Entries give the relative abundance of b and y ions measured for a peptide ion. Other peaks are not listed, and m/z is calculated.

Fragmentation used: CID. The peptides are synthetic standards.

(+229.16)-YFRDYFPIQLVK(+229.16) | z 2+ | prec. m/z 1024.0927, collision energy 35
376.2757 [64] y_1
393.2336 [7] b_1
475.3441 [28] y_2
540.3019 [7] b_2
561.2845 [3] b_6++
588.4282 [33] y_3
618.8813 [3] y_8++
666.3529 [18] b_8++
676.3948 [12] y_9++
696.4031 [16] b_3
716.4868 [34] y_4
730.3822 [42] b_9++
754.4454 [10] y_10++
786.9243 [32] b_10++
811.4300 [84] b_4
827.9796 [14] y_11++
829.5709 [9] y_5
836.4584 [41] b_11++
926.6236 [100] y_6
974.4933 [58] b_5
1073.6920 [23] y_7
1121.5618 [55] b_6
1218.6145 [4] b_7
1236.7554 [96] y_8
1331.6986 [24] b_8
1351.7823 [20] y_9
1459.7572 [38] b_9
1572.8412 [23] b_10
1654.9518 [10] y_11
1671.9097 [62] b_11

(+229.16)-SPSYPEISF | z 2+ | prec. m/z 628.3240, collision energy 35
253.1183 [38] y_2
317.2022 [4] b_1
366.2024 [8] y_3
495.2449 [4] y_4
501.2870 [11] b_3
592.2977 [83] y_5
664.3503 [100] b_4
755.3610 [4] y_6
890.4457 [32] b_6
939.4458 [4] y_8
1003.5298 [83] b_7
1090.5618 [4] b_8

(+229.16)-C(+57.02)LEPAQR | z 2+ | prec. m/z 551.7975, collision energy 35
175.1190 [7] y_1
303.1775 [2] y_2
357.2007 [1] y_6++
374.2146 [1] y_3
390.2009 [11] b_1
471.2674 [80] y_4
503.2849 [15] b_2
600.3100 [4] y_5
632.3275 [100] b_3
713.3940 [12] y_6
729.3802 [3] b_4
800.4174 [16] b_5
928.4760 [15] b_6

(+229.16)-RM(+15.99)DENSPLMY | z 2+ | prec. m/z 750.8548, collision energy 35
313.1216 [5] y_2
386.2713 [3] b_1
446.2132 [3] b_5++
489.7292 [6] b_6++
523.2585 [17] y_4
533.3067 [2] b_2
538.2556 [10] b_7++
594.7977 [38] b_8++
610.2905 [8] y_5
648.3337 [25] b_3
660.3179 [100] b_9++
724.3334 [5] y_6
777.3763 [3] b_4
853.3760 [5] y_7
891.4192 [5] b_5
978.4512 [6] b_6
1188.5880 [5] b_8

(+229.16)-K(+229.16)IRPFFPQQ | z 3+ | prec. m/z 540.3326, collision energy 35
372.1878 [6] y_3
428.8103 [3] b_3++
477.3367 [1] b_4++
519.2562 [6] y_4
550.8708 [4] b_5++
624.4051 [34] b_6++
672.9315 [6] b_7++
736.9608 [100] b_8++

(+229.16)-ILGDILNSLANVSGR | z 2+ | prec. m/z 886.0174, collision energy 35
319.1725 [3] y_3
343.2543 [27] b_1
418.2408 [8] y_4
456.3383 [20] b_2
513.3598 [8] b_3
532.2838 [6] y_5
572.3276 [1] y_11++
603.3209 [11] y_6
628.3867 [100] b_4
629.8411 [18] y_12++
658.3519 [4] y_13++
714.8939 [2] y_14++
716.4050 [14] y_7
741.4708 [29] b_5
803.4370 [27] y_8
854.5549 [27] b_6
917.4799 [18] y_9
968.5978 [13] b_7
1030.5640 [24] y_10
1055.6299 [11] b_8
1143.6481 [64] y_11
1168.7139 [6] b_9
1239.7510 [9] b_10
1258.6750 [8] y_12
1315.6964 [31] y_13
1353.7939 [5] b_11
1428.7805 [39] y_14
1452.8623 [5] b_12
1539.8944 [1] b_13
1596.9159 [6] b_14

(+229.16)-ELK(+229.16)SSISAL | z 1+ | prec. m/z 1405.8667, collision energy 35
472.2969 [5] b_2
829.5547 [64] b_3
916.5868 [39] b_4
934.5771 [23] y_7
1003.6188 [69] b_5
1047.6611 [50] y_8
1116.7029 [100] b_6
1203.7349 [96] b_7
1274.7720 [93] b_8

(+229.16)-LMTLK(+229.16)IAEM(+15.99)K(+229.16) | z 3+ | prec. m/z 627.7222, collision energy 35
523.3112 [100] y_2
579.8879 [67] b_6++
615.4064 [67] b_7++
679.9277 [100] b_8++
769.9562 [33] y_9++

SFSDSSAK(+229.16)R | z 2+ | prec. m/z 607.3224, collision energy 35
175.1190 [2] y_1
235.1077 [3] b_2
322.1397 [1] b_3
345.7266 [6] y_4++
389.2426 [100] y_5++
437.1667 [3] b_4
446.7561 [4] y_6++
490.2721 [10] y_7++
520.2665 [2] b_8++
524.1987 [1] b_5
532.3768 [2] y_2
563.8063 [10] y_8++
690.4460 [2] y_4
777.4780 [3] y_5
892.5049 [1] y_6
979.5370 [5] y_7
1039.5258 [12] b_8

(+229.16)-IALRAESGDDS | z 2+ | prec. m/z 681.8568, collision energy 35
343.2543 [3] b_1
414.2914 [3] b_2
442.2818 [9] b_6++
485.7978 [2] b_7++
514.3085 [2] b_8++
527.3754 [3] b_3
571.8220 [85] b_9++
629.3354 [100] b_10++
883.5563 [1] b_6
949.4221 [2] y_9
1020.4592 [7] y_10

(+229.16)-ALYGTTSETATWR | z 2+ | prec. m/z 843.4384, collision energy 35
301.2073 [48] b_1
361.1983 [6] y_2
414.2914 [66] b_2
462.2459 [5] y_3
526.7540 [2] y_9++
533.2831 [8] y_4
555.2647 [1] y_10++
577.3547 [52] b_3
634.3307 [77] y_5
636.7964 [3] y_11++
693.3384 [1] y_12++
735.4238 [27] b_5
763.3734 [12] y_6
836.4716 [2] b_6
850.4053 [9] y_7
923.5035 [11] b_7
951.4531 [23] y_8
1052.5007 [56] y_9
1109.5222 [100] y_10
1153.5939 [17] b_9
1224.6310 [16] b_10
1272.5854 [78] y_11
1325.6786 [17] b_11
1385.6696 [39] y_12
1511.7579 [10] b_12

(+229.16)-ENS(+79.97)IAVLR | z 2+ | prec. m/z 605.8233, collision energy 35
175.1190 [12] y_1
286.2000 [12] y_5++
288.2030 [30] y_2
359.2128 [23] b_1
369.6991 [2] y_6++
387.2714 [34] y_3
458.3085 [58] y_4
473.2557 [11] b_2
571.3926 [100] y_5
640.2541 [7] b_3
738.3910 [3] y_6
824.3752 [30] b_5
852.4339 [14] y_7
923.4437 [42] b_6
1036.5277 [30] b_7

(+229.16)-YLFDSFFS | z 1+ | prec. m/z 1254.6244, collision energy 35
393.2336 [6] b_1
506.3176 [10] b_2
653.3860 [16] b_3
749.3141 [2] y_6
768.4130 [100] b_4
855.4450 [12] b_5
862.3981 [3] y_7
1002.5134 [11] b_6
1149.5818 [46] b_7